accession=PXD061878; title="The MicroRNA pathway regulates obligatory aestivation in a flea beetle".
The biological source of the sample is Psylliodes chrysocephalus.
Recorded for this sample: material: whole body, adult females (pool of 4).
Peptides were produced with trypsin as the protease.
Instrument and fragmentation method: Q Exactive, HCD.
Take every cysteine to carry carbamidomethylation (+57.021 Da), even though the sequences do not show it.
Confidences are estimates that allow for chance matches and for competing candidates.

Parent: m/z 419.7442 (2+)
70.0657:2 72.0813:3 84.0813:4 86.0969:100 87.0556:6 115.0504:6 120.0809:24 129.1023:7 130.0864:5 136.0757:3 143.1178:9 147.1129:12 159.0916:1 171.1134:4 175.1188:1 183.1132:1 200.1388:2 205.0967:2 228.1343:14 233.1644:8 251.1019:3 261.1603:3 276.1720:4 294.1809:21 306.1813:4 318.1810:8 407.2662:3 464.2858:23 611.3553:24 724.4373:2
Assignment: GGLFGIFK
ID confidence: tentative
Could also be: GGIFGIFK, tentative
I/L variants: identical fragment masses.
Neutral mass: 837.474 Da
Assignments, assuming the first: 84.0813: imm K-NH3 | 86.0969: imm L/I | 87.0556: a2 | 115.0504: b2 | 120.0809: imm F | 129.1023: y1-H2O | 130.0864: y1-NH3 | 143.1178: internal-GL-CO | 147.1129: y1 | 171.1134: internal-GL | 200.1388: a3 | 205.0967: internal-FG | 228.1343: b3 | 233.1644: internal-LF-CO | 261.1603: internal-LF | 276.1720: y2-H2O | 294.1809: y2 | 306.1813: y5^2 | 318.1810: internal-GLF | 407.2662: y3 | 464.2858: y4 | 611.3553: y5 | 724.4373: y6